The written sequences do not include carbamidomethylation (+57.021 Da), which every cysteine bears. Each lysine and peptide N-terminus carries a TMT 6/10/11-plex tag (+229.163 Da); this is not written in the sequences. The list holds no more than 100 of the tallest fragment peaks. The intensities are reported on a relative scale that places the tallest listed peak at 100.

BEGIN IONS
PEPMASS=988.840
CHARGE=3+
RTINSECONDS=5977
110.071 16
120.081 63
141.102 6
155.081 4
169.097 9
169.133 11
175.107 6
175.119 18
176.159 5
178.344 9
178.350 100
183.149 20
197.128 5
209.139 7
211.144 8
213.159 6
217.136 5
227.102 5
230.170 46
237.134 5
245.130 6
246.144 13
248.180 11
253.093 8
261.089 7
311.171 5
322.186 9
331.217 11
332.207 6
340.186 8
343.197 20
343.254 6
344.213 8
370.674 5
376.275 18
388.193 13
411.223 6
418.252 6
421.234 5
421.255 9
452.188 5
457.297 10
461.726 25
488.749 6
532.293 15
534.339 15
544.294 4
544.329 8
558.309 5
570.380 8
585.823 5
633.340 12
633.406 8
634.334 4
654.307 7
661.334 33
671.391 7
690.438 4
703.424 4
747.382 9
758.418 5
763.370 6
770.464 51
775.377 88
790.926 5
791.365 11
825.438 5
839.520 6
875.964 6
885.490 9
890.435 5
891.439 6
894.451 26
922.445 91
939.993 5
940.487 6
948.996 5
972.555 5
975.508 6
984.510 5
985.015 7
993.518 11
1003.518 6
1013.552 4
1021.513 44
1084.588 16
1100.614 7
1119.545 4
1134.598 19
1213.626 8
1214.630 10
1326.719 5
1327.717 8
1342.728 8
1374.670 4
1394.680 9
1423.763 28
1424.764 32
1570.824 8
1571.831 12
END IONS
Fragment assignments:
175.119	y1
322.186	y2
421.255	y3
534.339	y4
633.406	y5
770.464	y6
885.490	y7
1013.552	y8
1084.588	y9
1213.626	y10
1326.719	y11
1423.763	y12
1570.824	y13
331.217	b1
418.252	b2
532.293	b3
661.334	b4
775.377	b5
922.445	b6
1021.513	b7
1134.598	b8
1394.680	b10
633.340	a4
747.382	a5
894.451	a6
993.518	a7
183.149	int. PI-CO
209.139	int. HV-CO
211.144	int. PI
213.159	int. VL
217.136	int. LM-CO
237.134	int. HV
245.130	int. LM
253.093	int. DH
261.089	int. ME
340.186	int. PIE
411.223	int. PIEA
452.188	int. AQDH
654.307	int. PIEAQD
110.071	Imm-H
120.081	Imm-F
230.170	whole tag
1214.630	y10 iso1
1424.764	y12 iso1
1571.831	y13 iso1
Top hit: TSNENFVLMEFPIEAQDHVLVFR (99%)
Theoretical neutral mass: 2963.5054 Da
Intensity explained: 63%
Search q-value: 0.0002
Protein: Platelet endothelial cell adhesion molecule (Pecam1, Q08481)
Neutral mass: 2963.498 Da
Order taken from the database: M9-E10

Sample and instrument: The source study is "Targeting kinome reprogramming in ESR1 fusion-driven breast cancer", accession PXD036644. Organisms in this study: Homo sapiens and Mus musculus. The sample: material: patient-derived xenograft tumor; clinical group: ER-positive breast cancer; fraction: 04. The digest was prepared with trypsin. Peptides were fragmented with HCD and the spectra were recorded on LTQ Orbitrap.